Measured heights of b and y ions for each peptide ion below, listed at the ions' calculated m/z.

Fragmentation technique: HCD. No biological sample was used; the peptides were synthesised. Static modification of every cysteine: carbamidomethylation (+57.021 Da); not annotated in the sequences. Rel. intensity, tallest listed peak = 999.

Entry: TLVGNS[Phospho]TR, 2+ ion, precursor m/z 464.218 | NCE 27
175.119	50	y(1)
215.139	829	b(2)
276.167	130	y(2)
314.207	50	b(3)
357.153	220	y(6)++
413.695	40	y(7)++
443.165	20	y(3)
557.208	50	y(4)
614.229	629	y(5)
713.298	999	y(6)
826.382	30	y(7)

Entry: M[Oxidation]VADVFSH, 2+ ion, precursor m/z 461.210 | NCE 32
156.077	999	y(1)
243.109	649	y(2)
247.111	200	b(2)
318.148	90	b(3)
390.177	380	y(3)
433.175	60	b(4)
489.246	170	y(4)
604.273	190	y(5)
675.310	509	y(6)
774.378	50	y(7)

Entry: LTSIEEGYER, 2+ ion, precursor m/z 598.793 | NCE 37
175.119	240	y(1)
215.139	220	b(2)
302.171	20	b(3)
304.162	50	y(2)
467.225	40	y(3)
524.246	490	y(4)
653.289	490	y(5)
782.332	819	y(6)
895.416	270	y(7)
982.448	999	y(8)
1083.495	250	y(9)

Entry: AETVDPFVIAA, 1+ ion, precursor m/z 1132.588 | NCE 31
201.087	250	b(2)
302.135	539	b(3)
401.203	200	b(4)
516.230	629	b(5)
617.366	340	y(6)
760.351	859	b(7)
859.420	999	b(8)
972.504	270	b(9)

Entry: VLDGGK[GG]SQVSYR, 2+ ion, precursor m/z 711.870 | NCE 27
175.119	140	y(1)
213.160	270	b(2)
328.187	150	b(3)
338.182	110	y(2)
425.214	579	y(3)
442.230	30	b(5)
491.259	80	y(7)++
519.770	80	y(8)++
524.283	240	y(4)
548.281	420	y(9)++
605.794	999	y(10)++
652.341	230	y(5)
662.336	519	y(11)++
684.367	230	b(6)
739.373	769	y(6)
771.400	60	b(7)
899.458	80	b(8)
981.511	180	y(7)
998.527	200	b(9)
1038.533	180	y(8)
1095.554	470	y(9)
1210.581	829	y(10)
1248.622	40	b(11)

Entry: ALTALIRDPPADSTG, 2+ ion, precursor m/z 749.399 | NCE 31
177.087	609	y(2)
185.128	589	b(2)
264.119	140	y(3)
286.176	579	b(3)
357.213	509	b(4)
379.146	40	y(4)
427.758	20	b(8)++
470.297	380	b(5)
476.285	40	b(9)++
524.811	40	b(10)++
547.236	290	y(6)
583.381	70	b(6)
617.843	40	b(12)++
644.289	769	y(7)
661.359	40	b(13)++
739.482	509	b(7)
759.316	90	y(8)
854.509	999	b(8)
915.417	430	y(9)
951.562	210	b(9)
1028.501	519	y(10)
1119.652	280	b(11)
1141.585	320	y(11)
1212.622	190	y(12)
1234.679	440	b(12)
1313.670	220	y(13)
1321.711	180	b(13)